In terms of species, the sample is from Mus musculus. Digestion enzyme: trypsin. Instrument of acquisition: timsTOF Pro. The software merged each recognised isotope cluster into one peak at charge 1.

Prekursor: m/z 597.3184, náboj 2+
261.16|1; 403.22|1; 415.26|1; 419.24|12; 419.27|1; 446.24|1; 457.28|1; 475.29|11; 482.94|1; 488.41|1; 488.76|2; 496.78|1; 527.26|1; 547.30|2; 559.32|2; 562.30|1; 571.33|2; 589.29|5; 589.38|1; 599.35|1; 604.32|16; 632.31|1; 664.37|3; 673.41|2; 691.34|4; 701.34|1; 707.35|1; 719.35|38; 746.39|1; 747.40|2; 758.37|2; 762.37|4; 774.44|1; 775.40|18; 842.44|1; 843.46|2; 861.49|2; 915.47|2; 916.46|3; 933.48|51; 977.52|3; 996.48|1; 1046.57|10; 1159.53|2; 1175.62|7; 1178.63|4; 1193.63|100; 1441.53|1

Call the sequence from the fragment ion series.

For the precursor at m/z 597.3184 in charge state 2+, the neutral mass is 1192.622 Da.

y series from the C-terminal end, starting value H2O + H+ (19.018):
y ion 419.24: +400.22 = a stretch that the mass alone does not identify
y ion 547.30: +128.06 = Q
y ion 604.32: +57.02 = G
y ion 719.35: +115.03 = D
y ion 933.48: +214.13 = a gap consistent with L/I + T
y ion 1046.57: +113.09 = L/I
From the last y ion up to MH+: 147.06 = F

Beginning at a proton (1.007), read the b ions from the N-terminus:
b2 261.16: +260.15 = a gap consistent with F + L/I
b ion 475.29: +214.13 = a gap consistent with L/I + T
b ion 775.40: +300.11 = a gap consistent with H + Y, or N + W
Beyond the last b ion, up to the whole peptide (MH+, less water): 400.22 = a stretch that the mass alone does not identify

Result: FL(214.13 Da)DGQ(400.22 Da), incomplete where a mass is shown. Any L could be I.

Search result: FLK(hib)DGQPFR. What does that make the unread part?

- K(hib): calculated 214.132, observed 214.13
- PFR: calculated 400.222, observed 400.22
Peptide mass: 1192.624 Da (calculated).

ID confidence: fairly high
Fragment matches: b(2) = 261.16, y(3) = 419.24, b(3)-18 = 457.28, b(3) = 475.29, y(4) = 547.30, y(5) = 604.32, y(6)-18 = 701.34, y(6) = 719.35, a(6) = 747.40, b(6)-17 = 758.37, b(6) = 775.40, y(7)-18 = 915.47, y(7)-17 = 916.46, y(7) = 933.48, y(8) = 1046.57, prec = 1193.63